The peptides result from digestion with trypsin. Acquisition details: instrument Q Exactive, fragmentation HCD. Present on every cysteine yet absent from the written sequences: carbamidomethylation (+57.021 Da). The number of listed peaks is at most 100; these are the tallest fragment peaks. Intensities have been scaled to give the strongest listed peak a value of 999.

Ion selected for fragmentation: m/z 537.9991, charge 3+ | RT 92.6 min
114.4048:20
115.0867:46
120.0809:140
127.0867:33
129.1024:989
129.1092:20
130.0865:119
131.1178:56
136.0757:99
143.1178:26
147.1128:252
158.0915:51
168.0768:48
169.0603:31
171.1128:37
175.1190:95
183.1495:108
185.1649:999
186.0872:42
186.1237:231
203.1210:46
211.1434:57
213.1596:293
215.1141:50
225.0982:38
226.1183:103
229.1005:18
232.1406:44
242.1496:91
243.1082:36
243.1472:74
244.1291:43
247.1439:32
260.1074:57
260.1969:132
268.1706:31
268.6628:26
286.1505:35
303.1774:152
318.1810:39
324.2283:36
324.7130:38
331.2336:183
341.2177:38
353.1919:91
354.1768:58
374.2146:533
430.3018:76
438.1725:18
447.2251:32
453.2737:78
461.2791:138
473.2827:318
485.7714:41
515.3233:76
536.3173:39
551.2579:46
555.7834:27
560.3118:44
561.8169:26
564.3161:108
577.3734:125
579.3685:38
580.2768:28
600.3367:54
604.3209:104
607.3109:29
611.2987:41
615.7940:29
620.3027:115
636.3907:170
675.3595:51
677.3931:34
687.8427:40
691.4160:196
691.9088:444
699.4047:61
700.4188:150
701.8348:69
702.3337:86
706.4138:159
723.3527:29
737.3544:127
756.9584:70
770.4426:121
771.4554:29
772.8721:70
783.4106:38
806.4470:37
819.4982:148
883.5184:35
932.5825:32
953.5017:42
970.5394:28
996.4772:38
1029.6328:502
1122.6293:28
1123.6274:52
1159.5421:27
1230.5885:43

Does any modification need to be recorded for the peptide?
No reportable modification.

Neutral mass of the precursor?
By the relation M = (m/z − 1.00728) × 3, M is 1610.975 Da.

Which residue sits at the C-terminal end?
K = lysine.

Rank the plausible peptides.
1) VLQGGKPILEFVAIK (prob. 0.99)

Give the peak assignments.
- 120.0809: F immonium
- 129.1024: y1-H2O
- 130.0865: y1-NH3
- 143.1178: VA-CO internal
- 147.1128: y1
- 158.0915: QG-CO internal
- 171.1128: VA internal
- 183.1495: PI-CO internal
- 185.1649: a2
- 186.0872: QG internal
- 186.1237: GK internal
- 211.1434: PI internal
- 213.1596: b2
- 242.1496: LQ internal
- 243.1082: QGG internal
- 243.1472: GGK internal
- 247.1439: FV internal
- 260.1969: y2
- 318.1810: FVA internal
- 324.2283: PIL internal
- 331.2336: y3
- 341.2177: b3
- 430.3018: y4
- 447.2251: EFVA internal
- 453.2737: PILE internal
- 515.3233: y9++
- 577.3734: y5
- 579.3685: y10++
- 600.3367: PILEF internal
- 636.3907: y12++
- 691.4160: y13-H2O++
- 691.9088: y13-NH3++
- 699.4047: PILEFV internal
- 700.4188: y13++
- 706.4138: y6
- 756.9584: y14++
- 819.4982: y7
- 932.5825: y8
- 1029.6328: y9

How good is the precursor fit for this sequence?
The calculated m/z comes out at 537.9993, for an error of -0.3 ppm.